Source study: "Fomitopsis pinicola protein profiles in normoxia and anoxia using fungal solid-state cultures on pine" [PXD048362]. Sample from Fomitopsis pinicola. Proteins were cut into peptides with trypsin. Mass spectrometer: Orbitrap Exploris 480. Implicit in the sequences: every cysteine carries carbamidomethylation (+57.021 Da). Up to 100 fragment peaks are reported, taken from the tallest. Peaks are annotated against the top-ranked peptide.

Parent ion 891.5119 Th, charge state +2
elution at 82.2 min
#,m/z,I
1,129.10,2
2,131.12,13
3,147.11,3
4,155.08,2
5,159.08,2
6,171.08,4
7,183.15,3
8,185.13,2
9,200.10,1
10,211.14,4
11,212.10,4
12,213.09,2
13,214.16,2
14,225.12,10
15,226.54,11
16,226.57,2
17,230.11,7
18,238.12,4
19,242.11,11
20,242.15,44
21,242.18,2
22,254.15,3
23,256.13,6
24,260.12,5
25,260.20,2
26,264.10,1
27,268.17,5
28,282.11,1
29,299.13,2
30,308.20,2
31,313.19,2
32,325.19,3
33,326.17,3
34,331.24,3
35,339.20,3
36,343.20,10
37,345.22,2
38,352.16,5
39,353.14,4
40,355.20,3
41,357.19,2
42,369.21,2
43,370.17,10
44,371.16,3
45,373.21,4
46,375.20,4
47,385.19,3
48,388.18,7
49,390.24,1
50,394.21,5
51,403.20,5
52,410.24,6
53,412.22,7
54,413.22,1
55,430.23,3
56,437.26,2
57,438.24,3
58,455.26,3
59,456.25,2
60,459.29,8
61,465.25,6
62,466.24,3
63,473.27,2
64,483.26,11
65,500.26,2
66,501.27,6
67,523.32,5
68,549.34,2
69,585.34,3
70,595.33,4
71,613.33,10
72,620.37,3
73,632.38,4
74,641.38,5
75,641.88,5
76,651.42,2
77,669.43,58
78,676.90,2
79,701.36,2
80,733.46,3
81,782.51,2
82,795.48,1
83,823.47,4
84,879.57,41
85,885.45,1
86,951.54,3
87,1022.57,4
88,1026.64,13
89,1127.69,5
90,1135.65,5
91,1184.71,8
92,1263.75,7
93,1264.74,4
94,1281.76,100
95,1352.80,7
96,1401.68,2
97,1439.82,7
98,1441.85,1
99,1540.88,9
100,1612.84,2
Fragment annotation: y(1) = 147.11 | y(2) = 260.20 | y(3) = 331.24 | y(5) = 459.29 | y(7) = 669.43 | y(8) = 782.51 | y(9) = 879.57 | y(10) = 1026.64 | y(11) = 1127.69 | y(12) = 1184.71 | y(13) = 1281.76 | y(13)^2 = 641.38 | y(14) = 1352.80 | y(14)^2 = 676.90 | y(15) = 1439.82 | y(16) = 1540.88 | b(2) = 242.15 | b(3) = 343.20 | b(4) = 430.23 | b(5) = 501.27 | y(1)-H2O = 129.10 | y(13)-H2O = 1263.75 | y(13)-NH3 = 1264.74 | y(13)-H2O^2 = 632.38 | b(2)-NH3 = 225.12 | b(3)-H2O = 325.19 | b(3)-NH3 = 326.17 | b(4)-H2O = 412.22 | b(5)-H2O = 483.26 | b(9)-H2O = 885.45 | a(2) = 214.16 | a(5) = 473.27 | PG internal = 155.08 | SA internal = 159.08 | PI-CO internal = 183.15 | AL internal = 185.13 | GAA internal = 200.10 | PI internal = 211.14 | QT-H2O internal = 212.10 | QT internal = 230.11 | SAP-H2O internal = 238.12 | TSA-H2O internal = 242.11 | SAP internal = 256.13 | TSA internal = 260.12 | PIG internal = 268.17 | PIP internal = 308.20 | IGAA internal = 313.19 | PIGA internal = 339.20 | QTSA internal = 388.18 | PGTF internal = 403.20 | PIGAA internal = 410.24 | PIGAAL internal = 523.32 | PIPIGA internal = 549.34 | PGTFPI internal = 613.33 | y(13)^2+i = 641.88
Ranking:
  IQTSAPGTFPIPIGAALK (prob. 99%)
Modified residues: none; Theoretical neutral mass: 1781.0087 Da; Error: +0.3 ppm; Matched intensity: 76%; Bond coverage: 14 of 17; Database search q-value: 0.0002; Order not shown by the fragments: I1-Q2, P12-I13, G14-A15